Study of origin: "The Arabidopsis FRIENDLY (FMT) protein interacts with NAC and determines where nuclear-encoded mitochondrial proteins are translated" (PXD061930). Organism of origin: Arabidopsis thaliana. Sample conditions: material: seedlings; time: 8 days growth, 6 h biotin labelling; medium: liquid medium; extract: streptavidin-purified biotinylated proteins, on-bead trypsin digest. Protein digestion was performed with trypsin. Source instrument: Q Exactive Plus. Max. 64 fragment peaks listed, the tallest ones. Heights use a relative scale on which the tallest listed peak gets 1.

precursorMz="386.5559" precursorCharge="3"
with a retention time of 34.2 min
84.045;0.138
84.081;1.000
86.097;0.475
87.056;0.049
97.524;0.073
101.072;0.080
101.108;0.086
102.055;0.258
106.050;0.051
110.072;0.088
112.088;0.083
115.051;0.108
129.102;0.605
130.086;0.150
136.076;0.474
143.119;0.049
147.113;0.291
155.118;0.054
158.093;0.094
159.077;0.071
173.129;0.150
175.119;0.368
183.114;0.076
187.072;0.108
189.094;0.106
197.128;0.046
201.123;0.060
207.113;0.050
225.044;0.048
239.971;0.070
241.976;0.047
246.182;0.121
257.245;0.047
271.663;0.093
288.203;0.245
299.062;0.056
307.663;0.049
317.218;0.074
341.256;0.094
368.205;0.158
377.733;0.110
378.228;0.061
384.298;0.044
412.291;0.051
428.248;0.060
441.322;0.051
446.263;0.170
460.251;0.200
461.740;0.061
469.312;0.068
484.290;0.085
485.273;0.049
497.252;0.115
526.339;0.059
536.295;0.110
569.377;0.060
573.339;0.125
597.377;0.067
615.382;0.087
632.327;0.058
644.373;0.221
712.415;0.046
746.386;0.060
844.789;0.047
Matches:
1) KVLAGGGEEAVK (99%)
Modifications: none | Molecular formula: C50H88N14O17 | Backbone bonds with an ion: 8 of 11 | Observed mass: 1156.646 Da | Residues the ladder does not order: K1-L3, G7-E8
Fragment matches: imm K-NH3 84.081, y1-H2O 129.102, imm L/I 86.097, y1 147.113, imm E 102.055, y4 446.263, y1-NH3 130.086, imm E-H2O 84.045, y2 246.182, b3 341.256, a1 101.108, y3 317.218, b5 469.312, y4-H2O 428.248, b6 526.339, y6 632.327, a5 441.322, b4 412.291, y6-H2O²⁺ 307.663, a4 384.298